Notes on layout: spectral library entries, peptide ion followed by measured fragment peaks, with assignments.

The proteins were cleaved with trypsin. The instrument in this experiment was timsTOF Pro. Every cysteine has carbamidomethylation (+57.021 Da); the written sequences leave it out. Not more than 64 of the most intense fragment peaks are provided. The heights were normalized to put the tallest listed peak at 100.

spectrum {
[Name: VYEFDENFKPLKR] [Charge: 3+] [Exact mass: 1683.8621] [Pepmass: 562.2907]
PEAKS
- m/z 236.156 intensidad 2
- m/z 262.109 intensidad 3
- m/z 359.135 intensidad 4
- m/z 367.232 intensidad 3
- m/z 416.292 intensidad 2 <y3+>
- m/z 420.121 intensidad 2
- m/z 433.646 intensidad 2
- m/z 458.612 intensidad 2
- m/z 493.189 intensidad 3
- m/z 496.323 intensidad 2 <y4-NH3+>
- m/z 503.175 intensidad 3
- m/z 506.191 intensidad 3
- m/z 507.305 intensidad 3 <y8-H2O++>
- m/z 513.344 intensidad 31 <y4+>
- m/z 515.349 intensidad 4
- m/z 522.184 intensidad 3
- m/z 527.272 intensidad 3
- m/z 558.622 intensidad 3
- m/z 564.629 intensidad 7
- m/z 574.201 intensidad 2
- m/z 613.299 intensidad 3
- m/z 617.243 intensidad 4
- m/z 623.283 intensidad 2
- m/z 629.837 intensidad 6
- m/z 635.234 intensidad 6
- m/z 638.828 intensidad 4 <y10-NH3++>
- m/z 641.444 intensidad 11 <y5+>
- m/z 642.312 intensidad 3
- m/z 653.250 intensidad 4
- m/z 678.347 intensidad 2
- m/z 681.840 intensidad 2
- m/z 690.338 intensidad 5
- m/z 696.220 intensidad 2
- m/z 697.322 intensidad 3
- m/z 702.862 intensidad 13 <y11-H2O++>
- m/z 754.887 intensidad 2
- m/z 760.400 intensidad 2
- m/z 764.304 intensidad 2
- m/z 774.307 intensidad 2
- m/z 780.260 intensidad 3
- m/z 781.885 intensidad 12
- m/z 782.352 intensidad 3
- m/z 783.299 intensidad 4
- m/z 784.910 intensidad 2
- m/z 788.508 intensidad 9 <y6+>
- m/z 794.406 intensidad 4
- m/z 854.452 intensidad 2
- m/z 902.540 intensidad 17 <y7+>
- m/z 1031.601 intensidad 12 <y8+>
- m/z 1109.447 intensidad 3
- m/z 1127.531 intensidad 4
- m/z 1130.620 intensidad 4
- m/z 1146.629 intensidad 12 <y9+>
- m/z 1148.620 intensidad 3
- m/z 1204.530 intensidad 2
- m/z 1249.612 intensidad 2
- m/z 1284.661 intensidad 3
- m/z 1293.690 intensidad 63 <y10+>
- m/z 1387.691 intensidad 3
- m/z 1405.732 intensidad 9 <y11-NH3+>
- m/z 1422.733 intensidad 100 <y11+>
- m/z 1461.716 intensidad 4
- m/z 1549.778 intensidad 8
- m/z 1585.789 intensidad 60 <y12+>
}
Confidence in the match: 0.99

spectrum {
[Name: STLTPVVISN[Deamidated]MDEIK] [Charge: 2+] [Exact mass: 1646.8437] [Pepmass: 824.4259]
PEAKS
- m/z 229.155 intensidad 11
- m/z 284.165 intensidad 9 <b3-H2O+>
- m/z 302.166 intensidad 17 <b3+>
- m/z 362.165 intensidad 10
- m/z 385.219 intensidad 17
- m/z 403.217 intensidad 62 <b4+>
- m/z 427.291 intensidad 9
- m/z 446.203 intensidad 9
- m/z 463.222 intensidad 10
- m/z 474.234 intensidad 9
- m/z 504.262 intensidad 17 <y4+>
- m/z 556.789 intensidad 11
- m/z 564.832 intensidad 11
- m/z 573.692 intensidad 9
- m/z 588.165 intensidad 13
- m/z 612.372 intensidad 8
- m/z 622.834 intensidad 24
- m/z 623.818 intensidad 64
- m/z 627.283 intensidad 9
- m/z 635.307 intensidad 21 <y5+>
- m/z 637.824 intensidad 12
- m/z 661.282 intensidad 12
- m/z 670.389 intensidad 13
- m/z 679.286 intensidad 10
- m/z 680.405 intensidad 17 <b7-H2O+>
- m/z 685.438 intensidad 9
- m/z 689.870 intensidad 11
- m/z 698.419 intensidad 17 <b7+>
- m/z 709.236 intensidad 11
- m/z 735.359 intensidad 10
- m/z 745.299 intensidad 8
- m/z 750.325 intensidad 19 <y6+>
- m/z 756.399 intensidad 19
- m/z 758.869 intensidad 14
- m/z 763.413 intensidad 10
- m/z 764.883 intensidad 10
- m/z 776.425 intensidad 20
- m/z 793.463 intensidad 10
- m/z 803.868 intensidad 10
- m/z 826.939 intensidad 9
- m/z 836.377 intensidad 13
- m/z 837.363 intensidad 51 <y7+>
- m/z 848.365 intensidad 13
- m/z 857.415 intensidad 14
- m/z 861.446 intensidad 9
- m/z 903.523 intensidad 11
- m/z 949.443 intensidad 13
- m/z 950.434 intensidad 30 <y8+>
- m/z 955.482 intensidad 9
- m/z 1025.551 intensidad 13
- m/z 1043.554 intensidad 11
- m/z 1049.514 intensidad 68 <y9+>
- m/z 1052.562 intensidad 12
- m/z 1096.538 intensidad 12
- m/z 1149.594 intensidad 12
- m/z 1159.561 intensidad 8
- m/z 1225.600 intensidad 10
- m/z 1244.635 intensidad 14
- m/z 1245.631 intensidad 100 <y11+>
- m/z 1247.651 intensidad 19
- m/z 1277.581 intensidad 9
- m/z 1346.701 intensidad 55 <y12+>
- m/z 1544.768 intensidad 25
- m/z 1646.723 intensidad 17
}
Confidence in the match: 0.99

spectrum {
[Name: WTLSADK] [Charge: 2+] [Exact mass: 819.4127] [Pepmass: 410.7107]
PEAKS
- m/z 257.650 intensidad 3
- m/z 262.140 intensidad 11 <y2+>
- m/z 271.103 intensidad 5
- m/z 274.105 intensidad 5
- m/z 279.057 intensidad 3
- m/z 286.664 intensidad 3
- m/z 315.162 intensidad 3 <y3-H2O+>
- m/z 333.175 intensidad 13 <y3+>
- m/z 335.209 intensidad 3
- m/z 343.122 intensidad 3
- m/z 350.105 intensidad 3
- m/z 356.195 intensidad 7
- m/z 367.187 intensidad 3
- m/z 381.127 intensidad 4
- m/z 383.164 intensidad 3
- m/z 387.185 intensidad 4 <internal LSAD>
- m/z 388.702 intensidad 6
- m/z 395.186 intensidad 3
- m/z 400.214 intensidad 3
- m/z 402.197 intensidad 6 <precursor-NH3++>
- m/z 420.206 intensidad 56 <y4+>
- m/z 430.215 intensidad 7
- m/z 471.253 intensidad 4
- m/z 473.132 intensidad 3
- m/z 487.218 intensidad 3
- m/z 498.255 intensidad 4
- m/z 513.251 intensidad 4
- m/z 514.260 intensidad 10
- m/z 530.223 intensidad 3
- m/z 533.290 intensidad 72 <y5+>
- m/z 540.245 intensidad 6
- m/z 563.218 intensidad 3
- m/z 573.285 intensidad 3
- m/z 579.308 intensidad 3
- m/z 581.291 intensidad 4
- m/z 583.288 intensidad 3
- m/z 585.282 intensidad 4
- m/z 590.318 intensidad 3
- m/z 601.255 intensidad 3
- m/z 603.275 intensidad 5
- m/z 605.267 intensidad 7
- m/z 607.348 intensidad 3
- m/z 616.317 intensidad 10
- m/z 617.336 intensidad 3
- m/z 619.306 intensidad 4
- m/z 621.334 intensidad 3
- m/z 634.339 intensidad 100 <y6+>
- m/z 637.332 intensidad 3
- m/z 639.265 intensidad 4
- m/z 640.280 intensidad 3
- m/z 644.320 intensidad 9
- m/z 647.266 intensidad 6
- m/z 647.374 intensidad 3
- m/z 659.239 intensidad 3
- m/z 662.330 intensidad 3
- m/z 673.335 intensidad 3
- m/z 674.335 intensidad 8
- m/z 690.321 intensidad 4
- m/z 706.380 intensidad 4
- m/z 719.341 intensidad 4
- m/z 819.297 intensidad 5
- m/z 1007.576 intensidad 3
- m/z 1009.538 intensidad 4
- m/z 1085.531 intensidad 3
}
Confidence in the match: 0.99